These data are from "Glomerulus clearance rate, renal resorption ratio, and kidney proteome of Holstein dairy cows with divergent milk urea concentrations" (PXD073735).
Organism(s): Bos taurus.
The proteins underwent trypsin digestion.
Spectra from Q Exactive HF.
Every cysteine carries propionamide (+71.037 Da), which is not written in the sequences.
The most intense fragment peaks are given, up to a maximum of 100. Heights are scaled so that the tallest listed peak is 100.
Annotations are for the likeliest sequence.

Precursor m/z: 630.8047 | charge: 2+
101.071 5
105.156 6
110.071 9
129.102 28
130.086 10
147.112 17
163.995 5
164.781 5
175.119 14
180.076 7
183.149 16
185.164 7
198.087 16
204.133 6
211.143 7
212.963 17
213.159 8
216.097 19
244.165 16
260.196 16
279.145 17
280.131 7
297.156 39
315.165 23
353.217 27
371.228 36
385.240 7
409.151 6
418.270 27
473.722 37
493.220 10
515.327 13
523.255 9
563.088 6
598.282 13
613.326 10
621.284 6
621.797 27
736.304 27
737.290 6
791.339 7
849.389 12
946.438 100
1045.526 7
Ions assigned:
ion	m/z
y1	175.119
y4	493.220
y6	736.304
y7	849.389
y8	946.438
y8++	473.722
y9++	523.255
b2	216.097
b3	315.165
b2-H2O	198.087
b3-H2O	297.156
a1	101.071
parent-H2O++	621.797
internal PI-CO	183.149
internal PI	211.143
Best candidate: QSVPINESCGR
Est. probability: 99%
Other contenders: none close
Calculated monoisotopic mass: 1259.5928 Da | Precursor mass error: +1.6 ppm | Share of listed intensity explained: 51% | Taxon: Bos taurus | Observed mass: 1259.595 Da